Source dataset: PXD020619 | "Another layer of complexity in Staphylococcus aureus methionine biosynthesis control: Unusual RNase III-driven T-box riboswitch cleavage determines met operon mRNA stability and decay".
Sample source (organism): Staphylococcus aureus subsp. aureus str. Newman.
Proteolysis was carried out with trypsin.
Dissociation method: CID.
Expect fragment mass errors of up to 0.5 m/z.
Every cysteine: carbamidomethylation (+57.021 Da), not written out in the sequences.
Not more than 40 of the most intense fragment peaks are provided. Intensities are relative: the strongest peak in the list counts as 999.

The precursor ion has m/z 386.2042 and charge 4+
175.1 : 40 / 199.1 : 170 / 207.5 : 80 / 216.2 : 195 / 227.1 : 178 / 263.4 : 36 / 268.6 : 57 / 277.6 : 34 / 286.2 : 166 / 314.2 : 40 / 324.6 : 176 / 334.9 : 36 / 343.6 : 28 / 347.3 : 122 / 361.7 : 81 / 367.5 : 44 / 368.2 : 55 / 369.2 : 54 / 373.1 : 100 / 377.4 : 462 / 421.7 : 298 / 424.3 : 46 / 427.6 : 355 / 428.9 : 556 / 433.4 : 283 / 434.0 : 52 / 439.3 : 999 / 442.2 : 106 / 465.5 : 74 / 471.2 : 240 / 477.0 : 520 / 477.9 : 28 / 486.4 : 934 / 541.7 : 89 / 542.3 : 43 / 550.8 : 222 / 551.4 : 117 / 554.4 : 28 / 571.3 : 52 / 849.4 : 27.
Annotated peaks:
175.1: y1
199.1: a2
216.2: y3^2
227.1: b2
314.2: b3
324.6: y7^3
334.9: b6-H2O^2
347.3: y5^2
424.3: b4-H2O
428.9: y6^2
439.3: y10^3
442.2: b4
477.0: y11^3
486.4: y7^2
550.8: y8^2
554.4: b5-NH3
571.3: b5
849.4: b7
Top candidate: ILSQEDYFDKKR
Conf.: 99%
Calculated mass: 1540.7886 Da; Precursor mass error: -0.6 ppm; Share of listed intensity explained: 62%; Backbone bonds with an ion: 9 of 11; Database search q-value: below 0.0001; From protein: Transcriptional regulator SarA (sarA, A6QES8); Location: 73-84; Organism: Staphylococcus aureus; Precursor neutral mass: 1540.788 Da; Order taken from the database: F8-D9